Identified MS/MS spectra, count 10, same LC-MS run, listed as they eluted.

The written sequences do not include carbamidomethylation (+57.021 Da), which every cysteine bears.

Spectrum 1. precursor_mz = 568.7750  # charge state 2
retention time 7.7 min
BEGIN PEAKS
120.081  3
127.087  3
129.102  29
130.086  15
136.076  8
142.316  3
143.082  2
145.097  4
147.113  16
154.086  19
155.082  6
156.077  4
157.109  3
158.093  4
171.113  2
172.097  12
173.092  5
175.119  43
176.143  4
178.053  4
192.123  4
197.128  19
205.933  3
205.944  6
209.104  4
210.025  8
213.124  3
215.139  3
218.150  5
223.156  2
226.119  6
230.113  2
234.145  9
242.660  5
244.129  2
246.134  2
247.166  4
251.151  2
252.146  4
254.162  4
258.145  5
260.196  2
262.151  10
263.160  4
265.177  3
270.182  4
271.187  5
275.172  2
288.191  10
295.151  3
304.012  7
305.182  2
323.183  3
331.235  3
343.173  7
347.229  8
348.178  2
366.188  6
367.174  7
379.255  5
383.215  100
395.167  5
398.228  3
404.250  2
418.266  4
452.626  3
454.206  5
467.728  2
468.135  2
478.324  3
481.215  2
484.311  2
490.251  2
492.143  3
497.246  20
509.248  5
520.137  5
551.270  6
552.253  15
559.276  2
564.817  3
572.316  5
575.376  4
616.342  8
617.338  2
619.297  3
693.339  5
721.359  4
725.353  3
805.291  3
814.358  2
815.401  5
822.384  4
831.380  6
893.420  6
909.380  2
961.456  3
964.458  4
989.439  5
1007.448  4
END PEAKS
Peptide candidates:
1. ATAAESSDGSIK - high, 90%
Precursor mass error: -0.2 ppm | Bond coverage: 8 of 11 | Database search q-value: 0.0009 | Neutral mass: 1135.535 Da | Order not shown by the fragments: A1-T2, S6-D8
Peak annotations:
y1 147.11
y2 260.20
y3 347.23
y4 404.25
y7 693.34
y8 822.38
y9 893.42
y10 964.46
b2 173.09
b3 244.13
y1-18 129.10
y1-17 130.09
b2-18 155.08
b3-18 226.12
a2 145.10

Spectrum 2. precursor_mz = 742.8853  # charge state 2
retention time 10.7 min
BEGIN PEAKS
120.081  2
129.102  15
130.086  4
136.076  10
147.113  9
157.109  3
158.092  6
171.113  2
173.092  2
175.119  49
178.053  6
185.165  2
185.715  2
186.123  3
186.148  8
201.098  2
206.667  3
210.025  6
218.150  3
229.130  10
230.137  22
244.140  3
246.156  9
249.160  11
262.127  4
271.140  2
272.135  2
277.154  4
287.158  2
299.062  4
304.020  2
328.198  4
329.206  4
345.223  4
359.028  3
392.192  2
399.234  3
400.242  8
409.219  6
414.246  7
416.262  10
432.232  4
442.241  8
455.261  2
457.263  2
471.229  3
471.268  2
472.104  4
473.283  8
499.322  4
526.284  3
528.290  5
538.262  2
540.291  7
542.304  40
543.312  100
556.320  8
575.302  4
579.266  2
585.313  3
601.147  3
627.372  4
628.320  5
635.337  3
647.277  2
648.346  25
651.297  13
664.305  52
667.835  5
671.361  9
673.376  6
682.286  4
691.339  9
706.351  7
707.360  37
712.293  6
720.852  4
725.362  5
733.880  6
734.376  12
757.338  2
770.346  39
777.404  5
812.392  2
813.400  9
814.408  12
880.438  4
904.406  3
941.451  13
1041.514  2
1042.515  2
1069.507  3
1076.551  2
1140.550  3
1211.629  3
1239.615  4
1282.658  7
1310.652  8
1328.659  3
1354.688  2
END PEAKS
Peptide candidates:
1. KGKEWQGVYYAR - very high, 99%
Precursor mass error: -0.8 ppm | Bond coverage: 5 of 11 | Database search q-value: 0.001 | Neutral mass: 1483.756 Da | Order not shown by the fragments: K1-G2, K3-E4, W5-Y9
Peak annotations:
y1 175.12
y2 246.16
y3 409.22
y8 1042.52
b2 186.12
b9 1076.55
b10 1239.62
b11 1310.65
y1-18 157.11
y1-17 158.09
y2-17 229.13
y3-17 392.19
a11 1282.66
precursor-18^2 733.88
precursor-17^2 734.38
imm(Y) 136.08

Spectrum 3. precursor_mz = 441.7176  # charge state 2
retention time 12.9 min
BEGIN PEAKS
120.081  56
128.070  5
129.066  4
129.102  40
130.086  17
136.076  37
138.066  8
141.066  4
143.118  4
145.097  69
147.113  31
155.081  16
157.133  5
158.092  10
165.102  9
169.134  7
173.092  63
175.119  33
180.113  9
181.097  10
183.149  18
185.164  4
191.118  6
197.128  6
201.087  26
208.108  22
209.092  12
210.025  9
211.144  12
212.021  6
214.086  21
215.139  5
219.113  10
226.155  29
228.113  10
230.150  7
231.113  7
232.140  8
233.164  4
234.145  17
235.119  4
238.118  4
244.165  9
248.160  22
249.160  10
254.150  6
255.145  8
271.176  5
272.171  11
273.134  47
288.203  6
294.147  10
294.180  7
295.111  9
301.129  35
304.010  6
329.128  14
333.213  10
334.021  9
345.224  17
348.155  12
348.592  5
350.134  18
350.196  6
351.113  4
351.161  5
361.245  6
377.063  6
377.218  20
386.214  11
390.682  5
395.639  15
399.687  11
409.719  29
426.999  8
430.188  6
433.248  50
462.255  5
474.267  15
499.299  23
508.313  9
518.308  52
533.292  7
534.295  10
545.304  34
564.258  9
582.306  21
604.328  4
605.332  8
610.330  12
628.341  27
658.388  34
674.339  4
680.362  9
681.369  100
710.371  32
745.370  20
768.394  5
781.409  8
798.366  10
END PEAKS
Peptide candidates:
1. [Gln->pyro-Glu]-QPEAELGR - high, 90%
Precursor mass error: -4.1 ppm | Bond coverage: 6 of 7 | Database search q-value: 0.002 | Neutral mass: 881.421 Da | Order not shown by the fragments: Q1-P2
Peak annotations:
y1 175.12
y2 232.14
y3 345.22
y4 474.27
y5 545.30
b2 209.09
y1-17 158.09
a2 181.10
Likely co-fragmented peptide: TASDFITK [z=2] - y1 147.11, b2 173.09, y2 248.16, y3 361.25, y4 508.31, y6 710.37, y7 781.41

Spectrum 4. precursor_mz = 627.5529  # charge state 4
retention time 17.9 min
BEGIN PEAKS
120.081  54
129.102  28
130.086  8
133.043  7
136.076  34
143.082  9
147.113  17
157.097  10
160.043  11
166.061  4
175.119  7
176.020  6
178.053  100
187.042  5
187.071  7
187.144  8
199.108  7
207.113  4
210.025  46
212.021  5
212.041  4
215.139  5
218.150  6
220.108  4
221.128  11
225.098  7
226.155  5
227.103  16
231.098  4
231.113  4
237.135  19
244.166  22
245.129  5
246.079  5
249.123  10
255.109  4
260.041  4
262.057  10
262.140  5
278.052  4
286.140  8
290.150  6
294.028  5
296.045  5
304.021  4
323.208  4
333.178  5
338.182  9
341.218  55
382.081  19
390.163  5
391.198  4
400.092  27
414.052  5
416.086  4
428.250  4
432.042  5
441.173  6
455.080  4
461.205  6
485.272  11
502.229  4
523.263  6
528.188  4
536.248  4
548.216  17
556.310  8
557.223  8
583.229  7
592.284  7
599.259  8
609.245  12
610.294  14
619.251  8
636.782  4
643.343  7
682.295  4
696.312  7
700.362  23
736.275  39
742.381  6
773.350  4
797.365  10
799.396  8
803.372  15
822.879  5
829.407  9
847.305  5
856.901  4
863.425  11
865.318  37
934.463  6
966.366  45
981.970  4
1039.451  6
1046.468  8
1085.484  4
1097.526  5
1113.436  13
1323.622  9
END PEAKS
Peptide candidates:
1. VGEVCHITCKPEYAYGSAGSPPK - high, 90%
Precursor mass error: +8.1 ppm | Bond coverage: 18 of 22 | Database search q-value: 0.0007 | Neutral mass: 2506.182 Da | Order not shown by the fragments: V4-C5, T8-K10, P11-E12
Peak annotations:
y1 147.11
y2 244.17
y3 341.22
y4 428.25
y5 485.27
y6 556.31
y7 643.34
y8 700.36
y9 863.43
y10 934.46
y11 1097.53
y13 1323.62
y16^2 856.90
y18^2 981.97
y22^3 803.37
b2 157.10
b3 286.14
b6 682.30
b14^2 822.88
y1-17 130.09
y2-18 226.16
y3-18 323.21
y15-18^2 797.37
a2 129.10
internal PEY 390.16
internal PEYA 461.21
imm(C(cam)) 133.04
imm(Y) 136.08

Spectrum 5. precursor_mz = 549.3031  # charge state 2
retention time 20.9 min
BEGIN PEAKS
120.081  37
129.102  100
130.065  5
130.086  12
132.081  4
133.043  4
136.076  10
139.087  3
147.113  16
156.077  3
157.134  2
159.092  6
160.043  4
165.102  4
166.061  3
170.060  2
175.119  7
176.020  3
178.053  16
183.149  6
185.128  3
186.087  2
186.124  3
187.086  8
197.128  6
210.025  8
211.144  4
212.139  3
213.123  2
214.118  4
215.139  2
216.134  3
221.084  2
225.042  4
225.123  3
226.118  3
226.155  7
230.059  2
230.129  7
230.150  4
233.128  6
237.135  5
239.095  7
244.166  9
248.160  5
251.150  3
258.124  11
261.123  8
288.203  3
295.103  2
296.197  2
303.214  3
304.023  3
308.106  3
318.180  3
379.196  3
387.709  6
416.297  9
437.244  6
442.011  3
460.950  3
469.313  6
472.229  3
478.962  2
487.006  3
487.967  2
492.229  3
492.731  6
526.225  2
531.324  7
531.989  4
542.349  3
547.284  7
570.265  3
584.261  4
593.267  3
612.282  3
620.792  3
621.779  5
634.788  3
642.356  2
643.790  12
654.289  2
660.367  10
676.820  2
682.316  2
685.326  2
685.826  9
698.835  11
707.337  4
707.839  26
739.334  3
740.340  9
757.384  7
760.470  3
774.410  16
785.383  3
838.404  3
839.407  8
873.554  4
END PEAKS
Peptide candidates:
1. [Gln->pyro-Glu]-QLVNEDLRK - very high, 99%
Precursor mass error: +3.6 ppm | Bond coverage: 7 of 8 | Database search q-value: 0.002 | Neutral mass: 1096.592 Da | Order not shown by the fragments: Q1-L2
Peak annotations:
y1 147.11
y2 303.21
y3 416.30
y4 531.32
y5 660.37
y6 774.41
y6^2 387.71
y7^2 437.24
b2 225.12
y1-18 129.10
y1-17 130.09
y5-18 642.36
y6-17 757.38
y6-17^2 379.20
a2 197.13
a3 296.20

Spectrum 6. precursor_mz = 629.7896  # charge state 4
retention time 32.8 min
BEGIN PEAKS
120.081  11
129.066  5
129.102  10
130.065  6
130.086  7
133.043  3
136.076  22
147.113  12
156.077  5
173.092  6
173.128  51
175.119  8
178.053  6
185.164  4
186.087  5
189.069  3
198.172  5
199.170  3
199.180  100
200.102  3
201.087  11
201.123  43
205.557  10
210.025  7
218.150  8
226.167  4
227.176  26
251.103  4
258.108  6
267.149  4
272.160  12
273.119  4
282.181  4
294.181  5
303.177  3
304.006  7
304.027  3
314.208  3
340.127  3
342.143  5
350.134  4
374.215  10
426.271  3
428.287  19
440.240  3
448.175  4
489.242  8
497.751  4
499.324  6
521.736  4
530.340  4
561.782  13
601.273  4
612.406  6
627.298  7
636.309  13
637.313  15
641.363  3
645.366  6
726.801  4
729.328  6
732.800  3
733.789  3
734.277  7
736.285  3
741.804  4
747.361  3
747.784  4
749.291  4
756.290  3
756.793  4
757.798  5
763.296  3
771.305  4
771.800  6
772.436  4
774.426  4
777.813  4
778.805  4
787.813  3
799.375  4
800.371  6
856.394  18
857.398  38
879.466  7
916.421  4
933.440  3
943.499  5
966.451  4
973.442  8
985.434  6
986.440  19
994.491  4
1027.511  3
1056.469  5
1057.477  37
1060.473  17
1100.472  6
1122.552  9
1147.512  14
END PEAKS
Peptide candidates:
1. ERWEQGQADYMGADSFDNIKR - very high, 99%
Precursor mass error: +4.2 ppm | Bond coverage: 11 of 20 | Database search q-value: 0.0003 | Neutral mass: 2515.129 Da | Order not shown by the fragments: E1-E4, G6-A8, G12-A13, S15-F16, N18-K20
Peak annotations:
y1 175.12
y4 530.34
y5 645.37
y7 879.47
y7^2 440.24
y8 994.49
y8^2 497.75
y10 1122.55
y10^2 561.78
y11^2 627.30
b4 601.27
b5 729.33
b8 985.43
b9 1100.47
y6-18 774.43
y8-17^2 489.24
imm(F) 120.08
imm(Y) 136.08
Likely co-fragmented peptide: SLAEGYFDAAGR [z=2] - b2 201.12, b3 272.16, y3 303.18, y4 374.22, y6 636.31, y7 799.38, y8 856.39, y10 1056.47

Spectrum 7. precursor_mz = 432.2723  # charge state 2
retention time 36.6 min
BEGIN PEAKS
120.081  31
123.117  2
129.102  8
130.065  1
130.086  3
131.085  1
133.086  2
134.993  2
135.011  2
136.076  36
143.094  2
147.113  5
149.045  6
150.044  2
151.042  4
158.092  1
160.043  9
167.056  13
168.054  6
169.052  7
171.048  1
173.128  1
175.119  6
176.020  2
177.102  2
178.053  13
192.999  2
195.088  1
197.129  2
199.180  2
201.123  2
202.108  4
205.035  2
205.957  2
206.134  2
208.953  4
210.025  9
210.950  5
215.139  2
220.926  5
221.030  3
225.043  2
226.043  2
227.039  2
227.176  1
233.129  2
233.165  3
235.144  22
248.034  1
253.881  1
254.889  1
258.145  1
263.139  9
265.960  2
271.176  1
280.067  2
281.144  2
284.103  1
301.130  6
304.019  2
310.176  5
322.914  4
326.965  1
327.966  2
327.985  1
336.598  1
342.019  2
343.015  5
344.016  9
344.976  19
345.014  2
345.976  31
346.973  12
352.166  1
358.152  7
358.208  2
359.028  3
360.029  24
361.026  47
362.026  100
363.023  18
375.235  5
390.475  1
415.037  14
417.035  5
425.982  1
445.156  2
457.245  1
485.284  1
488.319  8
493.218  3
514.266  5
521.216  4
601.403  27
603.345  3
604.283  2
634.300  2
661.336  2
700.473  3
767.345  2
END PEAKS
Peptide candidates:
1. YVLLSIR - very high, 98%
Precursor mass error: +2.8 ppm | Bond coverage: 5 of 6 | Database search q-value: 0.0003 | Neutral mass: 862.530 Da | Order not shown by the fragments: S5-I6
Peak annotations:
y1 175.12
y3 375.24
y4 488.32
y5 601.40
y6 700.47
b2 263.14
y1-17 158.09
y2-17 271.18
a2 235.14
imm(Y) 136.08

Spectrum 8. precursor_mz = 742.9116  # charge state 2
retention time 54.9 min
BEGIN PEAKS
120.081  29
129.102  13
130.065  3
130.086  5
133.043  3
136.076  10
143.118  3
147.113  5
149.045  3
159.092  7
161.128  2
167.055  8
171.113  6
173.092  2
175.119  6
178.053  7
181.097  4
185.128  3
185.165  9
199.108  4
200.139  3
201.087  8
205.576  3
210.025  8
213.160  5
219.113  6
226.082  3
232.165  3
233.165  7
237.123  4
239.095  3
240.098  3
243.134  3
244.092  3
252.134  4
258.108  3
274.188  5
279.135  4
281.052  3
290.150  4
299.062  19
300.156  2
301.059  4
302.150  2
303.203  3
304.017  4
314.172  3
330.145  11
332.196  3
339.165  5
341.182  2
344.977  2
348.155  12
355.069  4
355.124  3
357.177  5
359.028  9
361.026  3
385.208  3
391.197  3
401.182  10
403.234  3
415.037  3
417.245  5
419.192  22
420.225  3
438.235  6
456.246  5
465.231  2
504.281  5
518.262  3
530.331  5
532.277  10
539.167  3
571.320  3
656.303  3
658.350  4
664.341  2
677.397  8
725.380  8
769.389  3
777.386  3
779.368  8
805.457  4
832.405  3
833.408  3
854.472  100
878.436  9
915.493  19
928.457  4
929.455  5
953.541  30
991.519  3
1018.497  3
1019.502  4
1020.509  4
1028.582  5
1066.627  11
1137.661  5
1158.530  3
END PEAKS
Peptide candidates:
1. EAFAIVPVSPAEVR - very high, 99%
Precursor mass error: +3.5 ppm | Bond coverage: 10 of 13 | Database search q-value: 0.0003 | Neutral mass: 1483.809 Da | Order not shown by the fragments: E1-A2, P7-V8, P10-A11
Peak annotations:
y1 175.12
y2 274.19
y3 403.23
y5 571.32
y6 658.35
y8 854.47
y9 953.54
y10 1066.63
y11 1137.66
b2 201.09
b3 348.16
b4 419.19
b5 532.28
b3-18 330.15
b4-18 401.18
a2 173.09
a4 391.20
a5 504.28
internal AI 185.13
internal IV-28 185.17
internal IV 213.16
internal AF 219.11
internal AFA 290.15
internal AEV 300.16
internal FAI 332.20
imm(F) 120.08

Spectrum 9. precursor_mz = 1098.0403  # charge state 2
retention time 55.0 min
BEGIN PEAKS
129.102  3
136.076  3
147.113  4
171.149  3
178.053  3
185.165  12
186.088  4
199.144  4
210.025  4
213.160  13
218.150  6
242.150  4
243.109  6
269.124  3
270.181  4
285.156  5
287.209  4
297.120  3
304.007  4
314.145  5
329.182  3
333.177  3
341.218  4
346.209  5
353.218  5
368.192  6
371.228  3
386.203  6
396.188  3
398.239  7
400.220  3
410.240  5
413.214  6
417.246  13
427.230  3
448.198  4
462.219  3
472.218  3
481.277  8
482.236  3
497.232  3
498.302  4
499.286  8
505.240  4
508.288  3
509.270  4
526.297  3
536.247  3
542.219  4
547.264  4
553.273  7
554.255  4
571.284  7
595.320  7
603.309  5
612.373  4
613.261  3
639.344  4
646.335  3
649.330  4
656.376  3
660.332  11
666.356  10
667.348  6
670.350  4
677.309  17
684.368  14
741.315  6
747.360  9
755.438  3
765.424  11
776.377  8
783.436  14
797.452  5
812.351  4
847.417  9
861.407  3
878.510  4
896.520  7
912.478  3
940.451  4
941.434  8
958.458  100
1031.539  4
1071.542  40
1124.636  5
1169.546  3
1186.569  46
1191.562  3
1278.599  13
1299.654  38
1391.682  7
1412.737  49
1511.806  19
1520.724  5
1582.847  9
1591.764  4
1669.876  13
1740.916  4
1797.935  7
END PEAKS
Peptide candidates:
1. VVYGGGAAEISCALAVSQEADK - high, 90%
Precursor mass error: +3.8 ppm | Bond coverage: 13 of 21 | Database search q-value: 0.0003 | Neutral mass: 2194.066 Da | Order not shown by the fragments: Y3-A7, A13-L14, S17-Q18, A20-D21
Peak annotations:
y1 147.11
y3 333.18
y4 462.22
y6 677.31
y7 776.38
y8 847.42
y10 1031.54
y11 1191.56
y12 1278.60
y13 1391.68
y14 1520.72
y15 1591.76
b2 199.14
y1-18 129.10
a2 171.15
imm(Y) 136.08

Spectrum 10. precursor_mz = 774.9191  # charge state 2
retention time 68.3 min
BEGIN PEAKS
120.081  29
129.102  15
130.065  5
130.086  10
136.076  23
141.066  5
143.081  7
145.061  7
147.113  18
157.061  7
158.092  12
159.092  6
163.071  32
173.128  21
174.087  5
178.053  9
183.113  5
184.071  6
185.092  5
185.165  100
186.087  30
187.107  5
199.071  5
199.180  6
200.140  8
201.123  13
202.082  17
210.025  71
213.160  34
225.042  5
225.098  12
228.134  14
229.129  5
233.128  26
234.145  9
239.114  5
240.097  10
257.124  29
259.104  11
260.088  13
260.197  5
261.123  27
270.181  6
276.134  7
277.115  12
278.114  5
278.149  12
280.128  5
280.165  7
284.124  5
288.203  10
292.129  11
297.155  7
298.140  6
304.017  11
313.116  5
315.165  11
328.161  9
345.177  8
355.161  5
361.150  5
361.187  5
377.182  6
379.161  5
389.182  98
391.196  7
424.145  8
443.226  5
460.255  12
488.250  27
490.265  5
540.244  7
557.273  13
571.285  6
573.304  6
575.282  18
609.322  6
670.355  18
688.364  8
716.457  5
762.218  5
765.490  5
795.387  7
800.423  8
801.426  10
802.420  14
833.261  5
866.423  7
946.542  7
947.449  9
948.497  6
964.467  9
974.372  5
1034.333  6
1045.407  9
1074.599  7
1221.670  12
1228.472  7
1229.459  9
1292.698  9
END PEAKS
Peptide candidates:
1. NAAAFQETLETLIK - very high, 99%
Precursor mass error: +2.7 ppm | Bond coverage: 8 of 13 | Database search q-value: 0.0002 | Neutral mass: 1547.824 Da | Order not shown by the fragments: N1-A2, E7-T8, L9-L12
Peak annotations:
y1 147.11
y2 260.20
y6 716.46
y8 946.54
y9 1074.60
y10 1221.67
y11 1292.70
b2 186.09
b3 257.12
b4 328.16
y1-18 129.10
y1-17 130.09
b3-18 239.11
b3-17 240.10
a2 158.09
a3 229.13
imm(F) 120.08

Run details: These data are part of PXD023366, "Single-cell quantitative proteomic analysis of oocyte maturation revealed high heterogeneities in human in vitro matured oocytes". Biological source: Homo sapiens. Single-cell label-free proteomics compared human oocytes at the germinal vesicle (immature) stage with metaphase II oocytes matured in vitro or in vivo, to describe protein changes during maturation and heterogeneity of in vitro matured oocytes. Several oocytes were often taken from the same donor. Protease: trypsin. Instrument = Q Exactive HF; fragmentation = HCD.